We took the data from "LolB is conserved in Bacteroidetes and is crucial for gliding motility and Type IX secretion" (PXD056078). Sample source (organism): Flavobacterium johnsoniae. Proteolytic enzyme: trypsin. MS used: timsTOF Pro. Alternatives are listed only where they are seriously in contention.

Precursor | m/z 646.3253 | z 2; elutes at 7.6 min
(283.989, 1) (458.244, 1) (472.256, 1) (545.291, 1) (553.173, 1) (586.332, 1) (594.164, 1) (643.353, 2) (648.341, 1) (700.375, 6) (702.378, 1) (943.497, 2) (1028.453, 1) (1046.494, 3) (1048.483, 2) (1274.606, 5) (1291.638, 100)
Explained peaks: precursor (1291.64), y7 (700.38), b10 (1046.49), y9 (943.50), y6 (643.35), y9^2 (472.26), y5 (586.33)
Top candidate: SNFN[+0.9840]KGGKPDAR, probability 0.80 / SN[+0.9840]FNKGGKPDAR, probability 0.10
Same sequence; the site is what is uncertain.
Protein match: Small ribosomal subunit protein uS3 (rpsC, A5FMZ4) | Location: 238-249 | Neutral mass: 1290.636 Da